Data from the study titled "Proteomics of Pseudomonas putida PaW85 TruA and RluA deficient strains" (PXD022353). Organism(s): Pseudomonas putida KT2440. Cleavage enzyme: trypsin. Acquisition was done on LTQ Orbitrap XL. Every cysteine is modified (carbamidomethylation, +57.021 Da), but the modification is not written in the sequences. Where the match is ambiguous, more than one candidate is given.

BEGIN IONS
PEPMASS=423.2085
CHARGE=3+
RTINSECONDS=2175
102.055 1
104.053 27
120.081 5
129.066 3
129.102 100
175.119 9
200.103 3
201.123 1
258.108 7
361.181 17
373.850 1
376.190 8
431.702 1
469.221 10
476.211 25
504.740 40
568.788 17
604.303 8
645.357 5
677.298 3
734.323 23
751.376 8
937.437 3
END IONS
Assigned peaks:
- 504.74: y9^2
- 104.05: M immonium
- 476.21: y4
- 568.79: y10^2
- 361.18: y3
- 469.22: y8^2
- 175.12: y1
- 376.19: y6^2
- 604.30: y5
- 751.38: y6
- 258.11: int AGE
- 120.08: F immonium
- 937.44: y8
- 129.07: int AG
- 102.06: E immonium
- 431.70: y7-H2O^2
First choice: MKAGEFKDGER (near certain)
Formula: C53H86N16O18S | Precursor error: +0.8 ppm | Explained intensity: 58% | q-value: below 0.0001 | Source protein: Glutamine--tRNA ligase (glnS, Q88IU5) | Species: Pseudomonas putida | Observed mass: 1266.604 Da | Stretches of unproven order: G4-E5, G9-E10